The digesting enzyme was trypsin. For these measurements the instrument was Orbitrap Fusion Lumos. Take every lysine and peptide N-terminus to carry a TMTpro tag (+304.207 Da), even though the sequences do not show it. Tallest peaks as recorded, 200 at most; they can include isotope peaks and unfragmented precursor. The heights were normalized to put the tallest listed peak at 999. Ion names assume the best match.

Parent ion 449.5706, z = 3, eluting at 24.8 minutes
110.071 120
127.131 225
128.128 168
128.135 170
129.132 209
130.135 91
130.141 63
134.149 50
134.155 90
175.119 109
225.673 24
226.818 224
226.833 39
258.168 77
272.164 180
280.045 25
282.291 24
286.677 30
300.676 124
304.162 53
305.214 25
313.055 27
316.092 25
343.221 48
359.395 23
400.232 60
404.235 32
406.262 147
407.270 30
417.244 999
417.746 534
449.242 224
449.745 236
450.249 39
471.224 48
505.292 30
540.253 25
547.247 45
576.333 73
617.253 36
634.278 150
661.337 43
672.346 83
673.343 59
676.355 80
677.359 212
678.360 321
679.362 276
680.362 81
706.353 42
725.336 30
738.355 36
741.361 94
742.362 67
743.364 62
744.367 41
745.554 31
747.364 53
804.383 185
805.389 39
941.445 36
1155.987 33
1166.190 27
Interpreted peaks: 175.119 y1, 304.162 y2, 547.247 y4, 634.278 y5, 747.364 y6, 804.383 y7, 941.445 y8, 471.224 y8(2+), 406.262 b1, 272.164 b2(2+), 300.676 b3(2+), 617.253 y5-17, 110.071 imm(H), 305.214 whole tag, 127.131 reporter, 128.128 reporter, 128.135 reporter, 129.132 reporter, 130.135 reporter, 130.141 reporter, 134.149 reporter, 134.155 reporter, 407.270 b1 M+1, 805.389 y7 M+1
Top hit: THGLSNEER, 99%
Modified residues: only the fixed ones
Elemental formula: C49[13C]7H92N16[15N]2O20
Mass error: -0.8 ppm
Bonds covered: 7 of 8
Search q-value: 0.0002